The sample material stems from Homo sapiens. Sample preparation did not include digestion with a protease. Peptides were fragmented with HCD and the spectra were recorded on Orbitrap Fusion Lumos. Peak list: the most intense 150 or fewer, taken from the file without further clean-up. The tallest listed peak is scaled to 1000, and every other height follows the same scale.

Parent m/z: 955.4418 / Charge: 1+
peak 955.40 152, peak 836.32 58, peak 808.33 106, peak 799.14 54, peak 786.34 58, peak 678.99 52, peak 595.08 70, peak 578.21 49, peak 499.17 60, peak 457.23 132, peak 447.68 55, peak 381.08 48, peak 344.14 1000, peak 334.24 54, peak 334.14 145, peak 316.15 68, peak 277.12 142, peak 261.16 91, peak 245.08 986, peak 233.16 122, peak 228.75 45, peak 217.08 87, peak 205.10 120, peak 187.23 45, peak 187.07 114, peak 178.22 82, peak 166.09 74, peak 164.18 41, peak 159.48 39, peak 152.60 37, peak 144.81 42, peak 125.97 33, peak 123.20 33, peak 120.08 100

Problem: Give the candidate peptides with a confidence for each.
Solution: DEVIFGEF
Confidence: 98%
Close rivals: none found

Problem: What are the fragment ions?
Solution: imm F 120.08 | y(1) 166.09 | internal GE 187.07 | internal FG 205.10 | a(2) 217.08 | internal IF-CO 233.16 | b(2) 245.08 | internal IF 261.16 | y(2)-H2O 277.12 | a(3) 316.15 | y(3)-H2O 334.14 | b(3) 344.14 | b(4) 457.23

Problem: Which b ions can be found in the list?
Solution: b2, b3 and b4.

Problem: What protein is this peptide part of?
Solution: Parafibromin (CDC73, Q6P1J9), residues 23 to 30.

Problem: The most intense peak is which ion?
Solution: You are looking at b(3) at m/z 344.14, which corresponds to the first 3 residues (DEV), charge 1+.